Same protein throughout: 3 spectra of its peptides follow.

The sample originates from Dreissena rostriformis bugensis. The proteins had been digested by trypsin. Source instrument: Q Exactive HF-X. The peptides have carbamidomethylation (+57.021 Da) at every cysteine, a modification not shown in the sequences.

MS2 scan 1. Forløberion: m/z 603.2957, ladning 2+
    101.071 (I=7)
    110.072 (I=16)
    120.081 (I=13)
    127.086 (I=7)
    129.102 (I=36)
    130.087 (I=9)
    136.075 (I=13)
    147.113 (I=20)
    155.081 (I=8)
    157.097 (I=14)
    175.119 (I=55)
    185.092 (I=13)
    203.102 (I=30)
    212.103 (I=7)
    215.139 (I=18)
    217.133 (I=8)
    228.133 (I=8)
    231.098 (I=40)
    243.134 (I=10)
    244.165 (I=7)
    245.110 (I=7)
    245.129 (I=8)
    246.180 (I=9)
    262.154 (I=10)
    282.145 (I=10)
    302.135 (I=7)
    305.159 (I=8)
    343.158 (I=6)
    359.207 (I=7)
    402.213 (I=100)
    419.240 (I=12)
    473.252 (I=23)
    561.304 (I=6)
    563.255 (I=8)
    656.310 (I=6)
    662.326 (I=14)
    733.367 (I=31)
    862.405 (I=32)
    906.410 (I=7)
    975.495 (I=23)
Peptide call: TEIEAVQEMR [99%]
Identified fragments:
    101.071 (I=7) imm(Q)
    110.072 (I=16) ?
    120.081 (I=13) ?
    127.086 (I=7) ?
    129.102 (I=36) ?
    130.087 (I=9) ?
    136.075 (I=13) ?
    147.113 (I=20) ?
    155.081 (I=8) ?
    157.097 (I=14) ?
    175.119 (I=55) y1
    185.092 (I=13) ?
    203.102 (I=30) a2
    212.103 (I=7) ?
    215.139 (I=18) ?
    217.133 (I=8) ?
    228.133 (I=8) ?
    231.098 (I=40) b2
    243.134 (I=10) ?
    244.165 (I=7) ?
    245.110 (I=7) ?
    245.129 (I=8) ?
    246.180 (I=9) ?
    262.154 (I=10) ?
    282.145 (I=10) ?
    302.135 (I=7) ?
    305.159 (I=8) ?
    343.158 (I=6) ?
    359.207 (I=7) ?
    402.213 (I=100) ?
    419.240 (I=12) ?
    473.252 (I=23) ?
    561.304 (I=6) ?
    563.255 (I=8) y4
    656.310 (I=6) ?
    662.326 (I=14) y5
    733.367 (I=31) y6
    862.405 (I=32) y7
    906.410 (I=7) ?
    975.495 (I=23) y8

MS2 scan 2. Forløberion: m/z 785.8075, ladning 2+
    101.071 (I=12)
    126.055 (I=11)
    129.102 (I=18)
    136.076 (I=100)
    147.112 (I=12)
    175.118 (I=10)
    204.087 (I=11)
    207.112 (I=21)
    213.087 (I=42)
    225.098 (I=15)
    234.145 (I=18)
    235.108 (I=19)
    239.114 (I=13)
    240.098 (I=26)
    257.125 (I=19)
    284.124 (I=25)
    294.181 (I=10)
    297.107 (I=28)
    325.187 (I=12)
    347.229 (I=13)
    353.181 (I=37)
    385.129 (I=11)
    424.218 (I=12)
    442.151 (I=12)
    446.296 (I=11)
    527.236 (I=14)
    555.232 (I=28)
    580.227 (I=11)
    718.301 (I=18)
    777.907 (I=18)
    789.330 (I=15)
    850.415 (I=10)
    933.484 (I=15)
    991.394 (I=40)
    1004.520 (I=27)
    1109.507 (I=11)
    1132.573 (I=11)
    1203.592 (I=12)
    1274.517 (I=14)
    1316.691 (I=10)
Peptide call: SHCGIYASDPDAYD [99%]
Identified fragments:
    101.071 (I=12) ?
    126.055 (I=11) ?
    129.102 (I=18) ?
    136.076 (I=100) imm(Y)
    147.112 (I=12) ?
    175.118 (I=10) ?
    204.087 (I=11) ?
    207.112 (I=21) ?
    213.087 (I=42) ?
    225.098 (I=15) b2
    234.145 (I=18) ?
    235.108 (I=19) ?
    239.114 (I=13) ?
    240.098 (I=26) ?
    257.125 (I=19) ?
    284.124 (I=25) int(PDA)
    294.181 (I=10) ?
    297.107 (I=28) y2
    325.187 (I=12) ?
    347.229 (I=13) ?
    353.181 (I=37) ?
    385.129 (I=11) b3
    424.218 (I=12) ?
    442.151 (I=12) b4
    446.296 (I=11) ?
    527.236 (I=14) a5
    555.232 (I=28) b5
    580.227 (I=11) y5
    718.301 (I=18) b6
    777.907 (I=18) ?
    789.330 (I=15) b7
    850.415 (I=10) ?
    933.484 (I=15) ?
    991.394 (I=40) b9
    1004.520 (I=27) ?
    1109.507 (I=11) ?
    1132.573 (I=11) ?
    1203.592 (I=12) ?
    1274.517 (I=14) b12
    1316.691 (I=10) ?

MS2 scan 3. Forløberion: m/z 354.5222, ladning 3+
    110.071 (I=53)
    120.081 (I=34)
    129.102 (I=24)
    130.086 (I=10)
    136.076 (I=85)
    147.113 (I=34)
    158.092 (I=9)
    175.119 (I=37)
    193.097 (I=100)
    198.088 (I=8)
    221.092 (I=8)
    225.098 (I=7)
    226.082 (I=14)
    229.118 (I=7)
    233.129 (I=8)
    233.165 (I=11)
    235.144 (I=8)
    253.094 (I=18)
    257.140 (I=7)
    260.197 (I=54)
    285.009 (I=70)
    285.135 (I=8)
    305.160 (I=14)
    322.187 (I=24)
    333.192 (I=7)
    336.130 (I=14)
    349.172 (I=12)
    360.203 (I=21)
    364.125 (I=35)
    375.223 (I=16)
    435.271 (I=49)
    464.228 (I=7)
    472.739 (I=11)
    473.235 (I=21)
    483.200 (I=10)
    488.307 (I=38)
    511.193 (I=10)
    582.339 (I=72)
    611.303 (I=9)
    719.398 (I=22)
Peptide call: VQDHFLFR [99%]
Identified fragments:
    110.071 (I=53) imm(H)
    120.081 (I=34) imm(F)
    129.102 (I=24) ?
    130.086 (I=10) ?
    136.076 (I=85) ?
    147.113 (I=34) ?
    158.092 (I=9) y1-NH3
    175.119 (I=37) y1
    193.097 (I=100) ?
    198.088 (I=8) ?
    221.092 (I=8) ?
    225.098 (I=7) ?
    226.082 (I=14) ?
    229.118 (I=7) ?
    233.129 (I=8) ?
    233.165 (I=11) ?
    235.144 (I=8) ?
    253.094 (I=18) ?
    257.140 (I=7) ?
    260.197 (I=54) ?
    285.009 (I=70) ?
    285.135 (I=8) ?
    305.160 (I=14) y2-NH3
    322.187 (I=24) y2
    333.192 (I=7) ?
    336.130 (I=14) ?
    349.172 (I=12) ?
    360.203 (I=21) y5(2+)
    364.125 (I=35) ?
    375.223 (I=16) ?
    435.271 (I=49) y3
    464.228 (I=7) ?
    472.739 (I=11) y7-H2O(2+)
    473.235 (I=21) y7-NH3(2+)
    483.200 (I=10) ?
    488.307 (I=38) ?
    511.193 (I=10) ?
    582.339 (I=72) y4
    611.303 (I=9) ?
    719.398 (I=22) y5

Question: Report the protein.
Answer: Arginine kinase (DPMN_052597, A0A9D4CLS7, Dreissena polymorpha).

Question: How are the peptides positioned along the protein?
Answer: SHCGIYASDPDAYD (58-71), VQDHFLFR (177-184), TEIEAVQEMR (328-337).

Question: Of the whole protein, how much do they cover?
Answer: Coverage 9% (32/354 residues).